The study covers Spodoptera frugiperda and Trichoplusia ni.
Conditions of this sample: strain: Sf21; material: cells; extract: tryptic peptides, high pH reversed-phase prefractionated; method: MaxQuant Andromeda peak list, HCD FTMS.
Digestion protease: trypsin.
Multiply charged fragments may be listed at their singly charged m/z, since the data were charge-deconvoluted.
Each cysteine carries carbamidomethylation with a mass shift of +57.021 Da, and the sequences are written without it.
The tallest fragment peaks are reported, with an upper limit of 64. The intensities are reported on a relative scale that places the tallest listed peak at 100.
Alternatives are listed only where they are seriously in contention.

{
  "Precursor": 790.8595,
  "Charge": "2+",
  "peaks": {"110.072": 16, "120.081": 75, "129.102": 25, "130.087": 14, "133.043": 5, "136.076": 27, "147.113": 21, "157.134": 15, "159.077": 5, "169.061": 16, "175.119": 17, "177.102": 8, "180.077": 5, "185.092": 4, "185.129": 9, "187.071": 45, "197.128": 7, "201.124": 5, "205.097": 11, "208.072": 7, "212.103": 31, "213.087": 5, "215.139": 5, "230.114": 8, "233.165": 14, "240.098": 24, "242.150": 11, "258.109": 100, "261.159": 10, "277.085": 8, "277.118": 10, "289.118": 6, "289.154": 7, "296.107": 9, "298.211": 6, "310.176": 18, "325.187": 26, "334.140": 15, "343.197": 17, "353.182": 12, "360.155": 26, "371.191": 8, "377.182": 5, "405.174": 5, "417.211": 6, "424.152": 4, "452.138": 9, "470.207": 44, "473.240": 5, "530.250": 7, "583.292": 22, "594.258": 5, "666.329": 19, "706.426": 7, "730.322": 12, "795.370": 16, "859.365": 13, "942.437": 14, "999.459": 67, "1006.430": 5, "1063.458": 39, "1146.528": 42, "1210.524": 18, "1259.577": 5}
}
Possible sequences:
1. EGALFGFEM[Oxidation]LCYK: secure, 99%
Calculated mass: 1579.7051 Da; Bonds covered: 11 of 12; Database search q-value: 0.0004; Residues whose order the peaks leave open: E1-G2
Fragment ions:
b3	258.109
imm. F	120.081
y8-CH4SO	999.459
b2	187.071
y3	470.207
y9-CH4SO	1146.528
y8	1063.458
imm. Y	136.076
y1-H2O	129.102
b3-H2O	240.098
y4	583.292
y1	147.113
y5-CH4SO	666.329
y9	1210.524
y2	310.176
a4	343.197
y6-CH4SO	795.370
b2-H2O	169.061
internal-AL-CO	157.134
internal-GFE	334.140
internal-LF-CO	233.165
y7-CH4SO	942.437
y1-NH3	130.087
y6	859.365
y5	730.322
b4-H2O	353.182
internal-GAL	242.150
internal-FG	205.097
internal-LF	261.159
internal-FE	277.118
internal-AL	185.129
b4	371.191
internal-FG-CO	177.102
internal-EM[Oxidation]	277.085
a3	230.114
imm. C(cam)	133.043
a2	159.077
y7	1006.430
internal-FEM[Oxidation]	424.152